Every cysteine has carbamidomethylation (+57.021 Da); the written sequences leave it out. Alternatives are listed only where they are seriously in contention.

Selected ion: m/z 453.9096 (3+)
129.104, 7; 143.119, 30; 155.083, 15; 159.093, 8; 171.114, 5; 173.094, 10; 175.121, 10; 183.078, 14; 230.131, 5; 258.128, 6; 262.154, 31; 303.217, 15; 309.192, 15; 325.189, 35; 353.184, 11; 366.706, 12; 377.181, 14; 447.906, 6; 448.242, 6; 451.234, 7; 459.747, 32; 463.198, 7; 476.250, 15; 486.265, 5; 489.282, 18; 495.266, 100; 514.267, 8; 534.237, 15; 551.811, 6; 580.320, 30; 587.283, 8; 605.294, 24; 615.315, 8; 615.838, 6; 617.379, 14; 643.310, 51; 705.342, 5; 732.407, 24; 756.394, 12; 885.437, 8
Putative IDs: {"EAGIAWDKGEKR": "secure"}
Mass error: +9.3 ppm; Matched intensity: 60%; Protein: Integrator complex subunit 1 (INTS1, Q8N201); Protein's organism: Homo sapiens
Peaks accounted for: internal-GI-CO at 143.119 | W immonium at 159.093 | internal-GI at 171.114 | a2 at 173.094 | y1 at 175.121 | b2-H2O at 183.078 | internal-AW-CO at 230.131 | internal-AW at 258.128 | y2 at 303.217 | y5^2+ at 309.192 | b4-H2O at 353.184 | y6^2+ at 366.706 | precursor-H2O^3+ at 447.906 | precursor-H2O^3+ isotope at 448.242 | y7-NH3^2+ at 451.234 | y7^2+ at 459.747 | y8-H2O^2+ at 486.265 | y4 at 489.282 | y8^2+ at 495.266 | y9^2+ at 551.811 | y10^2+ at 580.320 | y11^2+ at 615.838 | y5 at 617.379 | y6 at 732.407

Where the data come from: Taxonomy: Homo sapiens. Protease: trypsin. Fragmentation used: HCD.